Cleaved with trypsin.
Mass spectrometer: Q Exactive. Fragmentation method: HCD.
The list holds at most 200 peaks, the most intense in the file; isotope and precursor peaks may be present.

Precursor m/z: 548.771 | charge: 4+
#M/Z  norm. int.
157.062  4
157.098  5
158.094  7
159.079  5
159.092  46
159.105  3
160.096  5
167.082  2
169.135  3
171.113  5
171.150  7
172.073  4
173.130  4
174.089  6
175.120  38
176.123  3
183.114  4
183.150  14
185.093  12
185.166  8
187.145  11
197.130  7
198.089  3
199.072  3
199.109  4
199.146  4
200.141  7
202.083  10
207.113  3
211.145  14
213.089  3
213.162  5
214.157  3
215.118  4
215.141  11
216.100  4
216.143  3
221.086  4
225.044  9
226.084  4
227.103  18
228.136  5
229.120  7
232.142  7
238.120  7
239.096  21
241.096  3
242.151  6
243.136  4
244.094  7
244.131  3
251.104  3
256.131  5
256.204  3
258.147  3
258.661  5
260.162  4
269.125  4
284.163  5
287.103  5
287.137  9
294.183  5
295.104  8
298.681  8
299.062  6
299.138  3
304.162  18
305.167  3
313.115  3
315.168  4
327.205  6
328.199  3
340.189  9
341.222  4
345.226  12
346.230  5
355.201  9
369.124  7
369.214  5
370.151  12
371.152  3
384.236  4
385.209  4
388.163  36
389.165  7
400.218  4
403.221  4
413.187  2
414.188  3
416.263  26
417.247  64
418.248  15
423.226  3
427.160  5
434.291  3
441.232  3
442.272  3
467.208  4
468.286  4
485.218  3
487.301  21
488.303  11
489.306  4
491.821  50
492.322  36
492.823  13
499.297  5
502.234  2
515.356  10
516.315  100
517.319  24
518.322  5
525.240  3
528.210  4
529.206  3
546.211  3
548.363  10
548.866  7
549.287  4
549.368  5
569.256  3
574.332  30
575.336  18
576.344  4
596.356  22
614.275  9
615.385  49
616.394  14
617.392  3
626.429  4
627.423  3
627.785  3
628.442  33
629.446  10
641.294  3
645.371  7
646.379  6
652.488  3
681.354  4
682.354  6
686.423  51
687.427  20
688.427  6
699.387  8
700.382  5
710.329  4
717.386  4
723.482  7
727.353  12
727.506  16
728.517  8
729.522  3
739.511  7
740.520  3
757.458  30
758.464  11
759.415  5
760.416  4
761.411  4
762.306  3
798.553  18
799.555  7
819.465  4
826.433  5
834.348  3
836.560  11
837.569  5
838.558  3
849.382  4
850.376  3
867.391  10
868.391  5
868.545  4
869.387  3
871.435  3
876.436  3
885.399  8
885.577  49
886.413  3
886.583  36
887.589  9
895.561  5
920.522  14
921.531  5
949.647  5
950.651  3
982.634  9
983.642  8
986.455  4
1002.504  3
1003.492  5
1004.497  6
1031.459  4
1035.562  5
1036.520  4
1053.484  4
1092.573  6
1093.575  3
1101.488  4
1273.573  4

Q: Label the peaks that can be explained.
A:
175.120,y(1) +R
304.162,y(2) +E
417.247,y(3) +I
516.315,y(4) +V
258.661,y(4)^2+
615.385,y(5) +V
686.423,y(6) +A
757.458,y(7) +A
920.522,y(8) +Y
1092.573,y(10) +GD
202.083,b(2) +NS
388.163,b(3) +W
485.218,b(4) +P
986.455,b(9)
158.094,y(1)-NH3
287.137,y(2)-NH3
400.218,y(3)-NH3
370.151,b(3)-H2O
467.208,b(4)-H2O
174.089,a(2)
159.079,int. TG
171.113,int. AV
171.150,int. VV-CO
172.073,int. NG
185.166,int. VI-CO
187.145,int. LT-CO
197.130,int. LT-H2O
198.089,int. TN-H2O
199.109,int. PE-CO
199.146,int. VV
213.162,int. VI
215.141,int. LT
216.100,int. TN
227.103,int. PE
242.151,int. AAV
243.136,int. EL
340.189,int. PEL
341.222,int. AAVV
159.092,immonium W
160.096,immonium W M+1
176.123,y(1) M+1
216.143,int. LT M+1
305.167,y(2) M+1
371.152,b(3)-H2O M+1
389.165,b(3) M+1
418.248,y(3) M+1
517.319,y(4) M+1
518.322,y(4) M+2
616.394,y(5) M+1
617.392,y(5) M+2
687.427,y(6) M+1
688.427,y(6) M+2
758.464,y(7) M+1
921.531,y(8) M+1
1093.575,y(10) M+1

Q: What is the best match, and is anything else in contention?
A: NSWPELTGTNGDYAAVVIER 0.99

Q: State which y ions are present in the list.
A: y1, y2, y3, y4, y5, y6, y7, y8 and y10.

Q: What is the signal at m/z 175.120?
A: m/z 175.120: y(1), the last residue (R), charge 1+.

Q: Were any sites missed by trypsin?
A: It has none.